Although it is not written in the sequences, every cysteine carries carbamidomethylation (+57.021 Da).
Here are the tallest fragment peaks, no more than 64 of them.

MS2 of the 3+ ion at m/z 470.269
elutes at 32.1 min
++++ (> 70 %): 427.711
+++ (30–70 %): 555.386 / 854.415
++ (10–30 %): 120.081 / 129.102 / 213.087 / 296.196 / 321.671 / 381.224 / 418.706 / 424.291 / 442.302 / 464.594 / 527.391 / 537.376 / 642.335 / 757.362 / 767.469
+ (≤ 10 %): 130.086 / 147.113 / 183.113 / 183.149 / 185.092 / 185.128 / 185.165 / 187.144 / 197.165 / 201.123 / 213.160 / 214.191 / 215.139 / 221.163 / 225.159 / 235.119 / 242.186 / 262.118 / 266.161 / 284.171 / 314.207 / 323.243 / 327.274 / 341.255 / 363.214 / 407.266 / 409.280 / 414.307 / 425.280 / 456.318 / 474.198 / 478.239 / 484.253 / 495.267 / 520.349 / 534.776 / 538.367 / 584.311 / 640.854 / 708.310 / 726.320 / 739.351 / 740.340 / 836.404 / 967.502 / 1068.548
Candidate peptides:
- KIVTLPDFNPHK, confident, 99%
PTMs: none
Molecular formula: C66H105N17O17
Theoretical neutral mass: 1407.7874 Da
Assigned peaks: [(120.081, "imm. F"), (129.102, "y1-H2O"), (130.086, "y1-NH3"), (147.113, "y1"), (183.113, "internal VT-H2O"), (185.092, "internal PD-CO"), (185.165, "internal IV-CO"), (187.144, "internal TL-CO"), (201.123, "internal VT"), (213.087, "internal PD"), (213.160, "internal IV"), (214.191, "a2"), (215.139, "internal TL"), (225.159, "b2-NH3"), (235.119, "internal PH"), (242.186, "b2"), (262.118, "internal FN"), (266.161, "y2-H2O"), (284.171, "y2"), (296.196, "internal IVT-H2O"), (314.207, "internal IVT"), (321.671, "y5^2"), (323.243, "b3-H2O"), (341.255, "b3"), (363.214, "y3-H2O"), (381.224, "y3"), (414.307, "a4"), (418.706, "y7-H2O^2"), (424.291, "b4-H2O"), (425.280, "b4-NH3"), (427.711, "y7^2"), (442.302, "b4"), (464.594, "precursor-NH3^3"), (474.198, "internal PDFN"), (478.239, "y4-NH3"), (484.253, "y8^2"), (495.267, "y4"), (527.391, "a5"), (534.776, "y9^2"), (537.376, "b5-H2O"), (555.386, "b5"), (584.311, "y10^2"), (640.854, "y11^2"), (642.335, "y5"), (708.310, "internal PDFNPH"), (739.351, "y6-H2O"), (740.340, "y6-NH3"), (757.362, "y6"), (767.469, "b7"), (836.404, "y7-H2O"), (854.415, "y7"), (967.502, "y8"), (1068.548, "y9")]

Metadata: Sample details: run type: standard. Fragment ions were generated by HCD. Material: synthetic peptides.